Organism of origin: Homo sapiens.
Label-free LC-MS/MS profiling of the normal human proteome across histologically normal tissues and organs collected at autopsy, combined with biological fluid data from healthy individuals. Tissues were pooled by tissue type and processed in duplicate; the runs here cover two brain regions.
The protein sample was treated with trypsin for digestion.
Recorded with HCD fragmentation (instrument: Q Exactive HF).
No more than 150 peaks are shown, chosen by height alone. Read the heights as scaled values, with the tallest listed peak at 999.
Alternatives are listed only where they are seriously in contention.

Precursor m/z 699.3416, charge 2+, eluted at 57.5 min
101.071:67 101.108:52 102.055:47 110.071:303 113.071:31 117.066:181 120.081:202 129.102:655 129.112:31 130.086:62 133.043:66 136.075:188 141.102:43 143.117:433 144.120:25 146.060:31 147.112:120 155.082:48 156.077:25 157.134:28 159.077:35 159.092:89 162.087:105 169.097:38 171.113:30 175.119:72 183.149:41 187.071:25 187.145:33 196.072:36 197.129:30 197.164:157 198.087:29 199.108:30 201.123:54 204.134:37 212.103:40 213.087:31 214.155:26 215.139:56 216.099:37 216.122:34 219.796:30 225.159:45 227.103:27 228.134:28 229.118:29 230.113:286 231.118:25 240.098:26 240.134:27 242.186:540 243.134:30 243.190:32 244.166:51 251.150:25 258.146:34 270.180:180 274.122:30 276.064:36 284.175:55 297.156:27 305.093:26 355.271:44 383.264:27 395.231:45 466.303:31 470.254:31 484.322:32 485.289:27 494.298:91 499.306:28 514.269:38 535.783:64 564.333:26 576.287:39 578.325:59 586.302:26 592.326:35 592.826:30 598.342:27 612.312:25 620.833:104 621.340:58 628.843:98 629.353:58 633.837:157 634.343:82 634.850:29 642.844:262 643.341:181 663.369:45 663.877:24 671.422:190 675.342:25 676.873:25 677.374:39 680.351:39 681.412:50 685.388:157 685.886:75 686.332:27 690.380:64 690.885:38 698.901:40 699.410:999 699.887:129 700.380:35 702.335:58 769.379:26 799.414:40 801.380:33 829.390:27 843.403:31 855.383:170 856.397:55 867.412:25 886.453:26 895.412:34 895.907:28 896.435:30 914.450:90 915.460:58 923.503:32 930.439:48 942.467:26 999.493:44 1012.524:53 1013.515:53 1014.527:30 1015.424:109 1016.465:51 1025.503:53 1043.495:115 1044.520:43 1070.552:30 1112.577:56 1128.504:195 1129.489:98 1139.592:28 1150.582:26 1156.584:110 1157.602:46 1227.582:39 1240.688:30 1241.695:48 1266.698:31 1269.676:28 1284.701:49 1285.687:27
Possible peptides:
1. (+57.02)-LVIC(+57.02)PDEGFYK - 0.70
Neutral mass: 1396.669 Da
Identified fragments: immonium K (101.108), immonium E (102.055), immonium F (120.081), y1-H2O (129.102), y1-NH3 (130.086), immonium C(cam) (133.043), immonium Y (136.075), a1 (143.117), a1 M+1 (144.120), y1 (147.112), b1 (171.113), a2 (242.186), a2 M+1 (243.190), b2 (270.180), a3 (355.271), b3 (383.264), y4 (514.269), y7 (855.383), y8 (1015.424), y9 (1128.504), y10 (1227.582)